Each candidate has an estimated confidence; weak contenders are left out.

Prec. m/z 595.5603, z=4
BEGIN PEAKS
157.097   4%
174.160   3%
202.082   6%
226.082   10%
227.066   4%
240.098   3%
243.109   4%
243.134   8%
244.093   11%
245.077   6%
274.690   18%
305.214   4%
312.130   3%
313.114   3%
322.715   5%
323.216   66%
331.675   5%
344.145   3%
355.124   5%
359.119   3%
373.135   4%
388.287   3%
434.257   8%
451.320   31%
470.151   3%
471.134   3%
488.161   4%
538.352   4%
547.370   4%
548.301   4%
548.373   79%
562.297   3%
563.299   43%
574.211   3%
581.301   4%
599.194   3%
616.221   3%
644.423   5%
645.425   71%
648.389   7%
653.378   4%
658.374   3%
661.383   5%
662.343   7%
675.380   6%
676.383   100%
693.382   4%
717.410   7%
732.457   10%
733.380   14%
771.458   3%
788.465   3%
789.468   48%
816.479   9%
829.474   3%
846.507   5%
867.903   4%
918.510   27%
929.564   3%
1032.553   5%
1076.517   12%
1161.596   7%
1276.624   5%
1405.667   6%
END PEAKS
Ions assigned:
- b3, 676.383
- y2, 548.373
- y3, 645.425
- y3++, 323.216
- b4, 789.468
- b2, 563.299
- y1, 451.320
- b5, 918.510
- y2++, 274.690
- int EN, 244.093
- int EN-H2O, 226.082
- y4, 732.457
- b1, 434.257
- int EL, 243.134
- a3, 648.389
- b7, 1161.596
- int NS, 202.082
- b9, 1405.667
- int ED, 245.077
- b6, 1032.553
- b8, 1276.624
- y5, 846.507
- int ENE-H2O, 355.124
- int ENE, 373.135
- whole tag, 305.214
- int ED-H2O, 227.066
- int ENED, 488.161
- int QN, 243.109
- b3-H2O, 658.374
- b4-H2O, 771.458
- y5-NH3, 829.474
- int NED, 359.119
Possible identities:
1. [TMTpro]-EELLENEDEQNSPPK[TMTpro], 0.99
Molecular formula: C89[13C]14H165N21[15N]4O38
Calculated mass: 2378.2098 Da
Cleavages seen: 14 of 14
Protein: Sister chromatid cohesion protein PDS5 homolog B (Pds5b, Q4VA53)
Taxon: Mus musculus
Order taken from the database: none

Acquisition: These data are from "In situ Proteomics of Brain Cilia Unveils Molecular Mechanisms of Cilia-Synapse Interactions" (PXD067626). organism=Mus musculus. Proximity biotinylation with an Arl13b-TurboID knock-in mouse was used to map the proteome of primary cilia in brain and compare it with kidney cilia. Streptavidin-enriched biotinylated proteins from TurboID and control tissues were quantified by multiplexed TMTpro proteomics after high-pH fractionation. Conditions of this sample: extract: streptavidin-enriched biotinylated proteins; fraction: fraction 1. For digestion, trypsin was used. Fragmentation used: HCD.